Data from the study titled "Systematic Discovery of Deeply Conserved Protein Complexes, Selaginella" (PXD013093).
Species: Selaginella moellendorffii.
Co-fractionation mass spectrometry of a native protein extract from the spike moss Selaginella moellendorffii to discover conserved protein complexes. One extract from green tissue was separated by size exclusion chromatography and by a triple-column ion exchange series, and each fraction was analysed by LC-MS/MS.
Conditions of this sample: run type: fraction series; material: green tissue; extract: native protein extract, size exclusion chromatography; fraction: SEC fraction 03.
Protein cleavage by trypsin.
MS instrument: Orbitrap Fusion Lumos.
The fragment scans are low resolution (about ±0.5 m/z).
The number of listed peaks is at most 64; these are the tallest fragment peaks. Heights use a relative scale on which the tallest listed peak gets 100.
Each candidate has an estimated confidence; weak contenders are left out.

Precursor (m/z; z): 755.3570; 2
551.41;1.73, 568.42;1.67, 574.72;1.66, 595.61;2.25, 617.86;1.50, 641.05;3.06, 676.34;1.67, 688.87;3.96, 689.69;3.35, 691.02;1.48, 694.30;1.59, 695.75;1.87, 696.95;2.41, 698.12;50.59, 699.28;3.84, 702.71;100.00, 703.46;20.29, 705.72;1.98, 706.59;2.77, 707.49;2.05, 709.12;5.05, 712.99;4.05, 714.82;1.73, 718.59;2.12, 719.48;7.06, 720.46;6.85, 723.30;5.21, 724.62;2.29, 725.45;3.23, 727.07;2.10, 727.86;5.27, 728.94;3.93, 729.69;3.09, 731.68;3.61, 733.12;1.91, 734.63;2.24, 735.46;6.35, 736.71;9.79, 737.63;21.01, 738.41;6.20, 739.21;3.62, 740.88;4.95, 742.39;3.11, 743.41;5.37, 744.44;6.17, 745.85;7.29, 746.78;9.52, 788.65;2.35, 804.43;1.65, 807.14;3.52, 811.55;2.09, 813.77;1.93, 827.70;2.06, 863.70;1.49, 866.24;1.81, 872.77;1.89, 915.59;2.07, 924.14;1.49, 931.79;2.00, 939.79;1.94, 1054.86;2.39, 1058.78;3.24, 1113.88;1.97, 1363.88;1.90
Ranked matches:
  DPNEDKTDYTIAK 95%
Modifications: none
Elemental formula: C64H100N16O26
Precursor error: -0.0 ppm
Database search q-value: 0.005
Precursor neutral mass: 1508.699 Da
Assigned peaks:
- y12++, 698.12
- y7, 811.55